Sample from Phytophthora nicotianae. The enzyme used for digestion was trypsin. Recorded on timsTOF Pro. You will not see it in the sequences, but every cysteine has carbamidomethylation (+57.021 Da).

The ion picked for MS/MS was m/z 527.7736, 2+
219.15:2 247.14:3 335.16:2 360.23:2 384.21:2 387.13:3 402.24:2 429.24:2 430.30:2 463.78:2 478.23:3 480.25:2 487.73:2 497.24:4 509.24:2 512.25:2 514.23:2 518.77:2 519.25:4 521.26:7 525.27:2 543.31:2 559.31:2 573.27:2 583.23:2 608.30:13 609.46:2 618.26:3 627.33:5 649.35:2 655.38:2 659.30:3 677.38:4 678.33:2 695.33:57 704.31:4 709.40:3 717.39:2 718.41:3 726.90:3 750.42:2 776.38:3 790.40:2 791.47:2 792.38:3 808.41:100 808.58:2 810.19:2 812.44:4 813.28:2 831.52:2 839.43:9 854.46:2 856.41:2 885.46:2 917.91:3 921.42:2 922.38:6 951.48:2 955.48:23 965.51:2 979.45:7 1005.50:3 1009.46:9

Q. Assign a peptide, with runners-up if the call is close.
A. VFLSSTEGSK
Match confidence: 99%

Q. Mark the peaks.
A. y8+ 808.41 | y7+ 695.33 | y9+ 955.48 | y6+ 608.30 | y5+ 521.26 | b2+ 247.14 | a2+ 219.15 | b3+ 360.23 | prec-H2O++ 518.77 | b4-H2O+ 429.24 | y8-H2O+ 790.40

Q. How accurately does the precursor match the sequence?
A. The mass error is -1.5 ppm, as the calculated m/z is 527.7744.

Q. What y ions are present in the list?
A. y5, y6, y7, y8 and y9.